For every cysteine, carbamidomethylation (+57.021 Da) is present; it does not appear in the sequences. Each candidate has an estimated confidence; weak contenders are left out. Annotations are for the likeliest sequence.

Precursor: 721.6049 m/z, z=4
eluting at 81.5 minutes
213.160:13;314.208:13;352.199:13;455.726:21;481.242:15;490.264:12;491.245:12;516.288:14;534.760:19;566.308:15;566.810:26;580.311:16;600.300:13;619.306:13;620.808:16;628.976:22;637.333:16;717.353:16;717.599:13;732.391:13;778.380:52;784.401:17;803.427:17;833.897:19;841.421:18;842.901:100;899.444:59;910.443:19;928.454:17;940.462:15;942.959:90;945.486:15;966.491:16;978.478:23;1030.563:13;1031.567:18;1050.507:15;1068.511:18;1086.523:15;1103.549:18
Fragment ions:
b3 352.199
b9-H2O++ 455.726
b4 481.242
y4 490.264
b10-H2O++ 491.245
b11-H2O++ 534.760
b5 580.311
y5 619.306
y10++ 620.808
y16+++ 628.976
b6 637.333
p-NH3++++ 717.353
p-NH3++++ 13C 717.599
y6 732.391
y13++ 778.380
b7 784.401
y7 803.427
y14-H2O++ 833.897
b8 841.421
y14++ 842.901
y15++ 899.444
b9-H2O 910.443
b9 928.454
y16++ 942.959
y8 966.491
y17++ 978.478
y19++ 1050.507
b11-H2O 1068.511
b11 1086.523
y9 1103.549
Leading candidate: TLHEVGFGSASLEDTVHHYALETVDR, probability 99%
Mods: none; Elemental formula: C126H191N35O43; Theoretical neutral mass: 2882.3835 Da; Backbone bonds with an ion: 18 of 25; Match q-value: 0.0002; Protein match: Cytochrome P450 (WBGene00115644, A0A2A6BLK1); Residues: 342-367; Protein's organism: Pristionchus pacificus; Order taken from the database: T1-H3, D14-V16, T23-R26

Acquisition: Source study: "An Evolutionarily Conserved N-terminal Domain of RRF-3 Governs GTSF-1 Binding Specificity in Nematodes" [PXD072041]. The study covers Caenorhabditis briggsae and Pristionchus pacificus. Experimental condition: material: whole animals (gravid adults); genotype: wild type; treatment: IgG control (rabbit IgG); time: adult; extract: immunoprecipitation. Peptides were generated by digestion with trypsin. Peptides were fragmented with HCD and the spectra were recorded on Q Exactive Plus.